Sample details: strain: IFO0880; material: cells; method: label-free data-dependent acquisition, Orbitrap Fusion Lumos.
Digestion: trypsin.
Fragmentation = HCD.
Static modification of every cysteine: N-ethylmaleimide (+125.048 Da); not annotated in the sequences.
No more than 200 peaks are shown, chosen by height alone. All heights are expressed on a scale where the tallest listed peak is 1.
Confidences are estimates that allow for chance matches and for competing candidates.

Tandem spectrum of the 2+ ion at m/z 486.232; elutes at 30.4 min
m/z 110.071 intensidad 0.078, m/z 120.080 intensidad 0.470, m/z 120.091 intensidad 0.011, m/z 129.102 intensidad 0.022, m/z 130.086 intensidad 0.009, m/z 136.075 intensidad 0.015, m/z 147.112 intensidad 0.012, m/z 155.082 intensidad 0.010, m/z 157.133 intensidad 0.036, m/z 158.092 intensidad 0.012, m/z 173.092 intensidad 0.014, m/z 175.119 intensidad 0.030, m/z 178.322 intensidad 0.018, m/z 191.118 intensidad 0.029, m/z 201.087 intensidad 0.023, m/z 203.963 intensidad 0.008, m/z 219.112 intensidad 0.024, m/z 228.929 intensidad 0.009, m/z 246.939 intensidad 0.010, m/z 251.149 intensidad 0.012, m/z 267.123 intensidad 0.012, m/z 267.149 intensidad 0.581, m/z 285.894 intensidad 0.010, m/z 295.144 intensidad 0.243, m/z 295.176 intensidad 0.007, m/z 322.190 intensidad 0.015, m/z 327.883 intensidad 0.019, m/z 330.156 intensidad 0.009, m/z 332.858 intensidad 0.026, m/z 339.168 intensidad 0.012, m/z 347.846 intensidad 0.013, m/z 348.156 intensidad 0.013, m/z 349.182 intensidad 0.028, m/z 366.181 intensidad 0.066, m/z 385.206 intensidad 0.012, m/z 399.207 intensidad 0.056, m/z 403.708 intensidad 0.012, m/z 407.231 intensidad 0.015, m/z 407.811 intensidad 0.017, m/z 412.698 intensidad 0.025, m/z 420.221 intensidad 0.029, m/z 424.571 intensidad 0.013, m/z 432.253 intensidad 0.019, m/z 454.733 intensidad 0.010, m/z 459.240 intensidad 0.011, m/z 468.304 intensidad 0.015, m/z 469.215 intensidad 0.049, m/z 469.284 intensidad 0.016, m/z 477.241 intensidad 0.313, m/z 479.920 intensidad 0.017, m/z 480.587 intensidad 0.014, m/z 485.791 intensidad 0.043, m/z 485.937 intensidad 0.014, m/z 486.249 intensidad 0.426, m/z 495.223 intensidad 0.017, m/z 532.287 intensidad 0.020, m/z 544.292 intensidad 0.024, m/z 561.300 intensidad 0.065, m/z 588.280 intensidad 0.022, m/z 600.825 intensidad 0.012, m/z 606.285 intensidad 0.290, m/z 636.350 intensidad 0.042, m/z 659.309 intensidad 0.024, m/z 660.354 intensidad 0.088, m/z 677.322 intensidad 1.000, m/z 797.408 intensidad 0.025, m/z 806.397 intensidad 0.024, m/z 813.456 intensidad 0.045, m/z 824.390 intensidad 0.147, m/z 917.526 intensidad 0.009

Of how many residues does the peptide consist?
Its length is 9 residues.

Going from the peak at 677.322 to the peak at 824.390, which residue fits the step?
Delta = 147.068; match: phenylalanine (F) (residue mass 147.068).

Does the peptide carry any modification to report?
The answer is no.

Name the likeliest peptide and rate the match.
  FFAEGASSR, probability 99%

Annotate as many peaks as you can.
y7 at 677.322, a2 at 267.149, imm. F at 120.080, y5 at 477.241, y6 at 606.285, b2 at 295.144, y8 at 824.390, b3 at 366.181, y1 at 175.119, internal FA-28 at 191.118, y4 at 420.221, y3 at 349.182, y8^2+ at 412.698, y7-18 at 659.309, internal FA at 219.112, internal AE at 201.087, y6-18 at 588.280, b4 at 495.223, internal AE-28 at 173.092, internal FAE at 348.156, y1-17 at 158.092, y7^2+ at 339.168, y7-18^2+ at 330.156

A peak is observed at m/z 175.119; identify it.
That peak, m/z 175.119, is y1: the last residue (R), charge 1+.

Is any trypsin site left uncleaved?
Missed sites: 0.

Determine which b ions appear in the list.
b2, b3 and b4.

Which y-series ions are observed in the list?
y1, y3, y4, y5, y6, y7 and y8.